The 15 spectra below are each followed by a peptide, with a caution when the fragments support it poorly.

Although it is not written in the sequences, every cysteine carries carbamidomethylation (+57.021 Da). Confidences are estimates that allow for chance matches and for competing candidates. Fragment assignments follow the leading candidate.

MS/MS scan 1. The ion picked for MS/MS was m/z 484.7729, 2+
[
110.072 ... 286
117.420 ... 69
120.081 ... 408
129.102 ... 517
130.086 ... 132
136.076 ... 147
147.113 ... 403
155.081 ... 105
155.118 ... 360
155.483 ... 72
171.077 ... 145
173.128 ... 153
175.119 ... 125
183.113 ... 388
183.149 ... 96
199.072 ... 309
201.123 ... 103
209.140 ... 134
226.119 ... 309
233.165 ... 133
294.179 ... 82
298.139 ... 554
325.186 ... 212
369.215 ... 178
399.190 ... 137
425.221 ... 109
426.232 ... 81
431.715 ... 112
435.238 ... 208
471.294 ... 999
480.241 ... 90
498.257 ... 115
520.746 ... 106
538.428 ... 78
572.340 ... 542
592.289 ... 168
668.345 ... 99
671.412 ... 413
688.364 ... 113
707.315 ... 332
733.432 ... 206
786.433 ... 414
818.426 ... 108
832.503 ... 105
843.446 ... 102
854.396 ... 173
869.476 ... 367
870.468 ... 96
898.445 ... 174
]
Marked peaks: none
Peptide call: unidentified

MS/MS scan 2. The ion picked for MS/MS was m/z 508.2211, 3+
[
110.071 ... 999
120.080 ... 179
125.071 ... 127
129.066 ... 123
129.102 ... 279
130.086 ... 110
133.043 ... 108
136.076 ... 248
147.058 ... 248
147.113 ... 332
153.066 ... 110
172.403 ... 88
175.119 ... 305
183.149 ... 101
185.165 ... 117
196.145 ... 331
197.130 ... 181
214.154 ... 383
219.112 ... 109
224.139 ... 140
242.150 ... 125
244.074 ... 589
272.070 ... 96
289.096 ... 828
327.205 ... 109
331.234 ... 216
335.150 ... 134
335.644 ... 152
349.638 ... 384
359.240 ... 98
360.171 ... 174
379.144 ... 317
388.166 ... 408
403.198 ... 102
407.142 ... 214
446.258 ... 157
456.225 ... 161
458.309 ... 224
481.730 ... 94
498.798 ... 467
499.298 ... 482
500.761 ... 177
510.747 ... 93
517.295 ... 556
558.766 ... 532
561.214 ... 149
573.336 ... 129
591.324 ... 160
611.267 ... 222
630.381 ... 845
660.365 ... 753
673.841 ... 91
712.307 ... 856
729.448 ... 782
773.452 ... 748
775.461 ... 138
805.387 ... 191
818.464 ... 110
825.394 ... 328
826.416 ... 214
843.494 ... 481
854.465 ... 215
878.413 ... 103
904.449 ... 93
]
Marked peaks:
H immonium: 110.071
F immonium: 120.080
C(cam) immonium: 133.043
Y immonium: 136.076
y1: 175.119
b2: 244.074
y2: 335.150
b6++: 349.638
a3: 379.144
b3: 407.142
y7++: 481.730
y9++: 558.766
b5: 561.214
y4: 611.267
y5: 712.307
y6: 825.394
Peptide call: (+26.02)-CGYPGHLTFECR (prob. 85%)
Error: -5.1 ppm | From protein: Protein SREK1IP1 (SREK1IP1, Q8N9Q2)

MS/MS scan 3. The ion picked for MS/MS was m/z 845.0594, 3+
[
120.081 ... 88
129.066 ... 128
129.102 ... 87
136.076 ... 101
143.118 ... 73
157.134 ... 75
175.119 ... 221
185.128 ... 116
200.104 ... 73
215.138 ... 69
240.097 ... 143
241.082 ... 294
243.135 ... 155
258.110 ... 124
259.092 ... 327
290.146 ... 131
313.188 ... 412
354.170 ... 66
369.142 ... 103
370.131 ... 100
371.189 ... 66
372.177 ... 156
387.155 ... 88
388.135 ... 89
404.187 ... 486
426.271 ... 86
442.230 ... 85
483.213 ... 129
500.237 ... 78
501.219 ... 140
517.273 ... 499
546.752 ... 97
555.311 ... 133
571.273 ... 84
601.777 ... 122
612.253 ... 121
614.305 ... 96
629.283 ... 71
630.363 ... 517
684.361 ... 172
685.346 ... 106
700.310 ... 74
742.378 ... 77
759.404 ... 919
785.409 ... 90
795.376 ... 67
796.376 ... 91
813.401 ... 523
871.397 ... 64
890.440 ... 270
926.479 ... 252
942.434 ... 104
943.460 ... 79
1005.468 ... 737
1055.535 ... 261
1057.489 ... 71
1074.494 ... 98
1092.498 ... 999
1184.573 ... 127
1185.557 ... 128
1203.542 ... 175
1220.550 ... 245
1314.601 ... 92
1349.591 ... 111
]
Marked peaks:
a2: 157.134
y1: 175.119
b2: 185.128
int(AQ): 200.104
int(LE-CO): 215.138
int(EQ-H2O): 240.097
int(EE-H2O): 241.082
int(LE): 243.135
int(EQ): 258.110
int(EE): 259.092
y2: 290.146
b3: 313.188
int(LEE): 372.177
y3-NH3: 387.155
int(EEE): 388.135
y3: 404.187
b4: 426.271
int(AQLE): 442.230
y4-NH3: 500.237
int(LEEE): 501.219
y4: 517.273
y9++: 546.752
b5: 555.311
y10-H2O++: 601.777
y5: 630.363
b6: 684.361
y6-NH3: 742.378
y6: 759.404
a7: 785.409
b7-H2O: 795.376
b7-NH3: 796.376
b7: 813.401
y7: 890.440
b8: 926.479
y8: 1005.468
b9: 1055.535
y9-H2O: 1074.494
y9: 1092.498
b10: 1184.573
y10-NH3: 1203.542
y10: 1220.550
y11: 1349.591
Peptide call: IAQLEEELEEEQSN(+0.98)MELLNDR (prob. 99%)
Error: +1.0 ppm | From protein: Myosin-10 (MYH10, P35580)

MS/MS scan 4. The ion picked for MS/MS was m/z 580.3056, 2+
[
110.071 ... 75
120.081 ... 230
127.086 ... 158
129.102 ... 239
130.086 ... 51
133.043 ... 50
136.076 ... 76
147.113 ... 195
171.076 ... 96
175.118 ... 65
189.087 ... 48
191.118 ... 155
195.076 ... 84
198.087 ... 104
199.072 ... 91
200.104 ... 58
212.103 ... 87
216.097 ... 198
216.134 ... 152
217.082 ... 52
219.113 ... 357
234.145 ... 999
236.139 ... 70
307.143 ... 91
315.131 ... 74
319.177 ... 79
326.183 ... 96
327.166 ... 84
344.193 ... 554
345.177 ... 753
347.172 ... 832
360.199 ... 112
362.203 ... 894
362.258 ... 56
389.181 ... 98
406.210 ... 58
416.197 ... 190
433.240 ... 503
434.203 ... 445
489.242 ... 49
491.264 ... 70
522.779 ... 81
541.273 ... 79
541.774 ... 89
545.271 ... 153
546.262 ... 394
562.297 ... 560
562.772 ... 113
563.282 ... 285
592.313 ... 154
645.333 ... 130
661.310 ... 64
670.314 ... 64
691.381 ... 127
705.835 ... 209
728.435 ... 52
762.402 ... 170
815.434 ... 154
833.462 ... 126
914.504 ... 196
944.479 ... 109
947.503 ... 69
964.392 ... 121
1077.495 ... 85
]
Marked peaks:
y1-H2O: 129.102
y1-NH3: 130.086
C(cam) immonium: 133.043
y1: 147.113
b2-NH3: 195.076
b2: 212.103
y2: 307.143
y4: 491.264
y10++: 522.779
y5: 592.313
y6: 691.381
y8: 833.462
y9: 947.503
Peptide call: NPNAAVTLACK picked at isotope +1 (prob. 90%)
From protein: DNA excision repair protein ERCC-6 (ERCC6, Q03468)

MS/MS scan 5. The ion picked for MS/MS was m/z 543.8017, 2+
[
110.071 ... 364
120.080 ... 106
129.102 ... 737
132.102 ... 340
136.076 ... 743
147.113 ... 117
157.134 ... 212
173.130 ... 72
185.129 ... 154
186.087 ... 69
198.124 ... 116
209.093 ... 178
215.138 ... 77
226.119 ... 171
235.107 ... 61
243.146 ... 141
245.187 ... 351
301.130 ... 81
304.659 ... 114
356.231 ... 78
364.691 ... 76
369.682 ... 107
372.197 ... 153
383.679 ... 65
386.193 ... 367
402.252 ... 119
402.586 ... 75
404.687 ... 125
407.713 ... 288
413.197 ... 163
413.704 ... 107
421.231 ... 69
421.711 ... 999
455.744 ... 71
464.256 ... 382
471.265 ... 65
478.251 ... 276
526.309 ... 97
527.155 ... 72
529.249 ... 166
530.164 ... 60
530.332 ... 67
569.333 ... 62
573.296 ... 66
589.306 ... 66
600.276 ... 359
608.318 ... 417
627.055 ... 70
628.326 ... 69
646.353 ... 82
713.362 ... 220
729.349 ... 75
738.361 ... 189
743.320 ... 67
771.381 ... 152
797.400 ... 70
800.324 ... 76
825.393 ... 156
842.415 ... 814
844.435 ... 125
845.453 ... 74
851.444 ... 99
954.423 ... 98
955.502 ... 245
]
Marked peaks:
H immonium: 110.071
y1: 132.102
Y immonium: 136.076
int(AI-CO): 157.134
int(AI): 185.129
b2-NH3: 226.119
int(YA): 235.107
b2: 243.146
y2: 245.187
int(HY): 301.130
b5++: 304.659
b3: 356.231
b6++: 386.193
b7-NH3++: 413.197
b7++: 421.711
b4: 471.265
b8++: 478.251
b5: 608.318
y6-H2O: 713.362
b6: 771.381
b7-NH3: 825.393
b7: 842.415
b8: 955.502
Peptide call: NKLDHYAII (prob. 99%)
Error: +1.7 ppm | From protein: Large ribosomal subunit protein uL23 (RPL23A, P62750) | Termini: one end was not made by the enzyme

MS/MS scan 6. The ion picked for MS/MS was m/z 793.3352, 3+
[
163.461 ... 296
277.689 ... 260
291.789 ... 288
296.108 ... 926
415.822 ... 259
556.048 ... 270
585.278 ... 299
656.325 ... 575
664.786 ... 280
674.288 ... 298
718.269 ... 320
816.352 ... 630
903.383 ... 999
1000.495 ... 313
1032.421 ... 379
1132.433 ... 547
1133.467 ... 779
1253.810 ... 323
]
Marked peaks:
a2: 296.108
y5: 585.278
y6: 656.325
b12-H2O++: 664.786
b6: 718.269
y7: 816.352
y8: 903.383
y9: 1032.421
b10: 1132.433
y10: 1133.467
Peptide call: CYEAGHLEN(+0.98)GITESCATSYSK (prob. 90%)
Error: -0.0 ppm | From protein: Histone-lysine N-methyltransferase, H3 lysine-36 specific (NSD1, Q96L73)

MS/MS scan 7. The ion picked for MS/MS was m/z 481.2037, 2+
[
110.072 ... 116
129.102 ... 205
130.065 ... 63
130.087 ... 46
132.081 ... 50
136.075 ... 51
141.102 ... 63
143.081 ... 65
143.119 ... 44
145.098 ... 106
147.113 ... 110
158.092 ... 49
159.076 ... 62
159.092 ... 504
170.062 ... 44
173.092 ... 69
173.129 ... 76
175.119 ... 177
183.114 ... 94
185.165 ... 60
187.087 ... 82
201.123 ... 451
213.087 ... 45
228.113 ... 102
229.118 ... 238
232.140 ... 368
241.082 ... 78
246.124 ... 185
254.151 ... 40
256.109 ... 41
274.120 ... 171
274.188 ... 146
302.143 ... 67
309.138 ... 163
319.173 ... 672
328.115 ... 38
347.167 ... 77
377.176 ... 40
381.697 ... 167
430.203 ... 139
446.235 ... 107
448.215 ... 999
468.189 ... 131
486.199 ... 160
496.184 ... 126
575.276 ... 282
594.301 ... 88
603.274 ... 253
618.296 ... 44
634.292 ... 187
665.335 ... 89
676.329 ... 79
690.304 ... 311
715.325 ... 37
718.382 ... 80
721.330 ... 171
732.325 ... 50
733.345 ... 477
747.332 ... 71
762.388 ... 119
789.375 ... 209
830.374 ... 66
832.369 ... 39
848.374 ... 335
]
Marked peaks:
y1-NH3: 158.092
W immonium: 159.092
y1: 175.119
a2: 213.087
y2: 232.140
b2: 241.082
y3-NH3: 302.143
y5-NH3++: 309.138
y3: 319.173
b3: 328.115
y4-H2O: 430.203
y4: 448.215
b4-H2O: 496.184
y5: 634.292
y6: 721.330
y7: 832.369
Peptide call: EE(-18.01)SWESGR (prob. 45%); or E(-18.01)ESWESGR (prob. 45%)
From protein: Putative RNA-binding protein Luc7-like 1 (LUC7L, Q9NQ29)

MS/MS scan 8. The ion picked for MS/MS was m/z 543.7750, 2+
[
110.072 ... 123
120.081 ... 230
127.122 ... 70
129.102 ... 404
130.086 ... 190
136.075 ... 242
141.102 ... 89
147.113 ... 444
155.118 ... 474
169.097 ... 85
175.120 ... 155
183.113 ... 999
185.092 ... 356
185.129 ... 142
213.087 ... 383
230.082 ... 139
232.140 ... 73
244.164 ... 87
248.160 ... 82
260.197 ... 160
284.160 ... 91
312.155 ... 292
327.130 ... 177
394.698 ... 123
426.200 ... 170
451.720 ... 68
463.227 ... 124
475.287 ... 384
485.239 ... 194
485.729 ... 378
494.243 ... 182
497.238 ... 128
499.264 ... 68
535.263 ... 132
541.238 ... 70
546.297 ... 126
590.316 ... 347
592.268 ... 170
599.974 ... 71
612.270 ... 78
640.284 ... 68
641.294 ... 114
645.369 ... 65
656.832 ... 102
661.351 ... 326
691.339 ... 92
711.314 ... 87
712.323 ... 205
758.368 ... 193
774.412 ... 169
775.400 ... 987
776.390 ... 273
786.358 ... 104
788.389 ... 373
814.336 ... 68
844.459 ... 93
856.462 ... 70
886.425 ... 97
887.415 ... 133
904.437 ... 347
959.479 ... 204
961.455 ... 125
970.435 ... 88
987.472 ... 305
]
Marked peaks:
y1-H2O: 129.102
y1-NH3: 130.086
y1: 147.113
a2: 155.118
b2: 183.113
y2: 260.197
a3: 284.160
b3: 312.155
b4: 426.200
y4: 475.287
b5: 497.238
prec-NH3++: 535.263
y5: 590.316
y6: 661.351
y7-NH3: 758.368
y7: 775.400
y8-H2O: 886.425
y8-NH3: 887.415
y8: 904.437
y9: 961.455
Peptide call: (+26.02)-VGENADSQIK (prob. 80%)

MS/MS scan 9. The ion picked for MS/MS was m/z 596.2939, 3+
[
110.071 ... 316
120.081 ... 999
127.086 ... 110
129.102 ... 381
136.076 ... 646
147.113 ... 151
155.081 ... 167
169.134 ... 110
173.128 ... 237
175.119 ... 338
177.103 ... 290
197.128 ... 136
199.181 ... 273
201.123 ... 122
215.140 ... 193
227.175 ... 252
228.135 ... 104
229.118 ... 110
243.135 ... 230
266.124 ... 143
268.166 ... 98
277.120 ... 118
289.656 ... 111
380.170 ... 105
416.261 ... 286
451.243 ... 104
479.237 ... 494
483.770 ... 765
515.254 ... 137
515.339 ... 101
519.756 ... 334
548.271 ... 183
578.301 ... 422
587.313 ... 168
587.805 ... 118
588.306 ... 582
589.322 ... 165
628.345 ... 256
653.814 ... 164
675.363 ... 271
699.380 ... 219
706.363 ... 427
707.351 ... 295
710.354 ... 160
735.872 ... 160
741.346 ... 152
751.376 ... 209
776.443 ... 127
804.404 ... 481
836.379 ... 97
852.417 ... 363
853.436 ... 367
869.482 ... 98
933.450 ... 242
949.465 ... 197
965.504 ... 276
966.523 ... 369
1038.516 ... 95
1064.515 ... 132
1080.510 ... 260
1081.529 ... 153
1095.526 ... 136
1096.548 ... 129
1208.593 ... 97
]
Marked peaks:
H immonium: 110.071
F immonium: 120.081
y1: 175.119
b2: 266.124
b5++: 289.656
b3: 380.170
y3: 416.261
a4: 451.243
b4: 479.237
y4: 515.339
b5: 578.301
y5: 675.363
b6: 706.363
y6: 804.404
b7: 853.436
y7: 933.450
y8: 1080.510
y9: 1208.593
Peptide call: HQNVVQFEECVLQR picked at isotope +1 (prob. 99%)
From protein: Serine/threonine-protein kinase 35 (STK35, Q8TDR2)

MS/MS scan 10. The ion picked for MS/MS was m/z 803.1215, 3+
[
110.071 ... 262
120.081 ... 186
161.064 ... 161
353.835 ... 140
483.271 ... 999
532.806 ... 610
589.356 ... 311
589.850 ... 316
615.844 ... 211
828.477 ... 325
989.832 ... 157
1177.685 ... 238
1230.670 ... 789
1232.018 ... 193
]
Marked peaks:
H immonium: 110.071
b8++: 483.271
b9++: 532.806
y12++: 615.844
b7: 828.477
b10: 1177.685
y12: 1230.670
Peptide call: RLCTLALHVLPN(+0.98)SSIGILATTR (prob. 60%)

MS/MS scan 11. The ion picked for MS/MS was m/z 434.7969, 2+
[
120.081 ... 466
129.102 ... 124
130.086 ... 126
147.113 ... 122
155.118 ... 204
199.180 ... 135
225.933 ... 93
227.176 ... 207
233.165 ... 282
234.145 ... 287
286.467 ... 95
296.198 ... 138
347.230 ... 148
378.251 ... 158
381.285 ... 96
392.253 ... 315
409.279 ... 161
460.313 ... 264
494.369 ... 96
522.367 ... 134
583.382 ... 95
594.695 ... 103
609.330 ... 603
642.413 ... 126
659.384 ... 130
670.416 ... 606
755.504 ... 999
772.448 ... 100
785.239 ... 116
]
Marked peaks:
y1-H2O: 129.102
y1-NH3: 130.086
y1: 147.113
a2: 199.180
b2: 227.176
y2: 234.145
b3: 296.198
y3: 347.230
y7++: 378.251
a4: 381.285
b4: 409.279
y4: 460.313
a5: 494.369
b5: 522.367
y6: 642.413
y7: 755.504
Peptide call: LLS(-18.01)ILLSK (prob. 85%)
Error: -0.1 ppm

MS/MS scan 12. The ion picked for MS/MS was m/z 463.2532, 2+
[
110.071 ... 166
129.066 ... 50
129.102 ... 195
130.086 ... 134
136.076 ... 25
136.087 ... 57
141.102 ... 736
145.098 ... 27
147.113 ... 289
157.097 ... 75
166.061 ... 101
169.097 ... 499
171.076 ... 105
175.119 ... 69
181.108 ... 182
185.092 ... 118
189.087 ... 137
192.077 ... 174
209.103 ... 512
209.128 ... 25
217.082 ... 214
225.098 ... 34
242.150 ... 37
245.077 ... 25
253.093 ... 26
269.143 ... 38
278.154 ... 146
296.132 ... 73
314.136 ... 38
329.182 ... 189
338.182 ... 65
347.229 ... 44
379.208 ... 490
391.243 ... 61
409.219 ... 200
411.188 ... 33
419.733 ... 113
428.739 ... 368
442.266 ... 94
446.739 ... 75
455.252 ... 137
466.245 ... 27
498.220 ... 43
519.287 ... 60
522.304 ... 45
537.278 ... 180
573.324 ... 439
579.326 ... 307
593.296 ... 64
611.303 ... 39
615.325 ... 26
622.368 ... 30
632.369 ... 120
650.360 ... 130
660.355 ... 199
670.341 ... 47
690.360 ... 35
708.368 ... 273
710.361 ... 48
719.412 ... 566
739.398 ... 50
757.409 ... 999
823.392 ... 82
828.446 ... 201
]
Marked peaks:
y1-H2O: 129.102
y1-NH3: 130.086
a2: 141.102
y1: 147.113
int(PS-CO): 157.097
b2: 169.097
int(PS): 185.092
int(ES-CO): 189.087
int(ES): 217.082
int(SPE): 314.136
y3: 347.229
y7++: 379.208
int(PSPE): 411.188
int(PSPES): 498.220
y5: 573.324
int(PSPESI): 611.303
y6: 660.355
y7-H2O: 739.398
y7: 757.409
y8: 828.446
Peptide call: PAPSPESIK (prob. 99%)
Error: +0.2 ppm | From protein: ATP-dependent RNA helicase DDX54 (DDX54, Q8TDD1)

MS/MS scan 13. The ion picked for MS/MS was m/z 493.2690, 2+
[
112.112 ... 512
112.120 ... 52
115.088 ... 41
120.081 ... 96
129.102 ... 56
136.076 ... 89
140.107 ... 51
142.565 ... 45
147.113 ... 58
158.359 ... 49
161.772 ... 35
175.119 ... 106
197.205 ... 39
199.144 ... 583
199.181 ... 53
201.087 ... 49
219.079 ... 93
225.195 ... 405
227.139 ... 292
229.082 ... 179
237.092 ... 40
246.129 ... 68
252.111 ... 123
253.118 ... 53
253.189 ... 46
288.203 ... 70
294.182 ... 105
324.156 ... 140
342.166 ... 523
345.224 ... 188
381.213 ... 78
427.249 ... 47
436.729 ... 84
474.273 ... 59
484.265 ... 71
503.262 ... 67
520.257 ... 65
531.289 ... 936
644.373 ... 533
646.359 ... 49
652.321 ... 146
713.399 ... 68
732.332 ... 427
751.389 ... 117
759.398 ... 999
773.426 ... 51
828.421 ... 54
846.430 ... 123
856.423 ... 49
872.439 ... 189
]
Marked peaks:
a1: 112.112
b1: 140.107
y1: 175.119
a2: 199.144
b2: 227.139
y2: 288.203
b3-H2O: 324.156
b3: 342.166
y3: 345.224
y4: 474.273
prec-H2O++: 484.265
y5: 531.289
y6: 644.373
y7: 759.398
y8-H2O: 828.421
y8: 846.430
Peptide call: (+26.02)-LSDIGEGIR (prob. 85%)
Error: -0.6 ppm | From protein: Lipoamide acyltransferase component of branched-chain alpha-keto acid dehydrogenase complex, mitochondrial (DBT, P11182)

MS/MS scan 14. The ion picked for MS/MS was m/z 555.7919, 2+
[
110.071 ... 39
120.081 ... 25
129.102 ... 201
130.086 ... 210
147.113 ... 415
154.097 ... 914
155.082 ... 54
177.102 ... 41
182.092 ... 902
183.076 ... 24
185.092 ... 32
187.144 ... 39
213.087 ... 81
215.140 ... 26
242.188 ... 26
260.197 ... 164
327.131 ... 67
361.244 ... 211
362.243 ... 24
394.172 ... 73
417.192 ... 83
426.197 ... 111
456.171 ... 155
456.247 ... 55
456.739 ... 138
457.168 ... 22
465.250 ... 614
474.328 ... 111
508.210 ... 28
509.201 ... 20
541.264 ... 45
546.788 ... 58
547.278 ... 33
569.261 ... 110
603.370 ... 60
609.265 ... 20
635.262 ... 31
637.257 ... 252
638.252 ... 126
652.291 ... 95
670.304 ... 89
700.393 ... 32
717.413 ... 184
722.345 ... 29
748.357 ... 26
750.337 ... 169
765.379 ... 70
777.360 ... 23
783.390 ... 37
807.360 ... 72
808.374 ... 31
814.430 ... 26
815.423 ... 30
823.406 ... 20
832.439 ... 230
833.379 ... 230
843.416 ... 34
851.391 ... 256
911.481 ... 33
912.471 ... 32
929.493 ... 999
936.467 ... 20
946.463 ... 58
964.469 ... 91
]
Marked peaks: none
Peptide call: unidentified

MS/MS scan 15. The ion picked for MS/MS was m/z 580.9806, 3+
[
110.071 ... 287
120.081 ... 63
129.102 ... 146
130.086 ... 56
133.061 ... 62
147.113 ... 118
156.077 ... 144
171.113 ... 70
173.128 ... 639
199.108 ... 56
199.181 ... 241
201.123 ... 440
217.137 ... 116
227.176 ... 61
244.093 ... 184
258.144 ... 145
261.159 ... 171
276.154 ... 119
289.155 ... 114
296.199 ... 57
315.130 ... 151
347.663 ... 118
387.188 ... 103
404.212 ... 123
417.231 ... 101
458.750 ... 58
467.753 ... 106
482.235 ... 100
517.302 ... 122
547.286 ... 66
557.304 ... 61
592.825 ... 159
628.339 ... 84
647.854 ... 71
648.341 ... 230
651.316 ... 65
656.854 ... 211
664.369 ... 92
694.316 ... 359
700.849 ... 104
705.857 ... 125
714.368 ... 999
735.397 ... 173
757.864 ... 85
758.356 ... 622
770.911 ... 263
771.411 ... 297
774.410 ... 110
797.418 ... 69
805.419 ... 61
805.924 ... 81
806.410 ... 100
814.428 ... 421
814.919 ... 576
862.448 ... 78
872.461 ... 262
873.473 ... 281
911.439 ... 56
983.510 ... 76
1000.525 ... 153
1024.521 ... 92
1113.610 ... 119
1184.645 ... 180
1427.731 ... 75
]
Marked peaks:
H immonium: 110.071
F immonium: 120.081
y1-H2O: 129.102
y1-NH3: 130.086
y1: 147.113
a2: 173.128
b2: 201.123
int(N(+0.98)Q): 244.093
y2-H2O: 258.144
int(FI): 261.159
y2: 276.154
b3-H2O: 296.199
int(N(+0.98)QA): 315.130
y3-NH3: 387.188
y3: 404.212
y4: 517.302
y9++: 557.304
y10++: 592.825
b6: 628.339
y11-H2O++: 647.854
y11-NH3++: 648.341
y11++: 656.854
y5: 664.369
y12-NH3++: 705.857
y12++: 714.368
y6: 735.397
y13++: 770.911
y13++ iso1: 771.411
y14-H2O++: 805.419
y14-NH3++: 805.924
y14++: 814.428
y7: 872.461
y8: 1000.525
y9: 1113.610
y10: 1184.645
y12: 1427.731
Peptide call: ISIN(+0.98)QALQHAFIQEK (prob. 98%)
Error: -0.4 ppm | From protein: Serine/threonine-protein kinase PRP4 homolog (PRP4K, Q13523)

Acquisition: The sample was obtained from Homo sapiens. The study asks how the deubiquitinase JOSD2 promotes non-small cell lung cancer growth, and it identifies LKB1 as a substrate whose kinase activity JOSD2 suppresses. Proteins were proteolysed with trypsin. Spectra were recorded on Q Exactive Plus using HCD fragmentation.